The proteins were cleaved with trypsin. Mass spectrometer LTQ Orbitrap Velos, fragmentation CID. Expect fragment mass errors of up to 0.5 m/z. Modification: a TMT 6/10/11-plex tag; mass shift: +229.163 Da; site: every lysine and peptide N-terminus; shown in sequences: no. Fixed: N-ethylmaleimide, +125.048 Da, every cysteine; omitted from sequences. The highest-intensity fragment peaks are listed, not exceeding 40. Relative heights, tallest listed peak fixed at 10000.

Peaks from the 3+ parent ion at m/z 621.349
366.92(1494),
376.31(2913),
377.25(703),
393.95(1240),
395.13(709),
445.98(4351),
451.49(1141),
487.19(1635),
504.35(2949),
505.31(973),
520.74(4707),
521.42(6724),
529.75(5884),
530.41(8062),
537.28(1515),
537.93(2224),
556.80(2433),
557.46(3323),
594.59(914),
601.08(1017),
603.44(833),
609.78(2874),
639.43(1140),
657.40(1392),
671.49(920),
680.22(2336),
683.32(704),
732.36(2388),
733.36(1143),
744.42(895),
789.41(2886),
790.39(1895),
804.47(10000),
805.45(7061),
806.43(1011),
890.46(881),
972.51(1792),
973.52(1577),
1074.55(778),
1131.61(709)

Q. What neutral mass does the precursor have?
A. The expression (m/z − 1.00728) × 3 evaluates to 1861.025 Da.

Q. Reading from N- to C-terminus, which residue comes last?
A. Residue: lysine (K).

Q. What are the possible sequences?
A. {"LNISFPATGCQK": "99%"}

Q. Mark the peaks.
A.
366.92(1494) y3++,
376.31(2913) y1,
377.25(703) y1 M+1,
393.95(1240) n/a,
395.13(709) n/a,
445.98(4351) y5++,
451.49(1141) b6++,
487.19(1635) n/a,
504.35(2949) y2,
505.31(973) y2 M+1,
520.74(4707) y7-H2O++,
521.42(6724) n/a,
529.75(5884) y7++,
530.41(8062) n/a,
537.28(1515) b8++,
537.93(2224) n/a,
556.80(2433) b9-H2O++,
557.46(3323) n/a,
594.59(914) n/a,
601.08(1017) n/a,
603.44(833) y8++,
609.78(2874) n/a,
639.43(1140) b4-H2O,
657.40(1392) b4,
671.49(920) n/a,
680.22(2336) b10++,
683.32(704) n/a,
732.36(2388) y3,
733.36(1143) y3 M+1,
744.42(895) n/a,
789.41(2886) y4,
790.39(1895) y4 M+1,
804.47(10000) b5,
805.45(7061) n/a,
806.43(1011) n/a,
890.46(881) y5,
972.51(1792) b7,
973.52(1577) n/a,
1074.55(778) n/a,
1131.61(709) n/a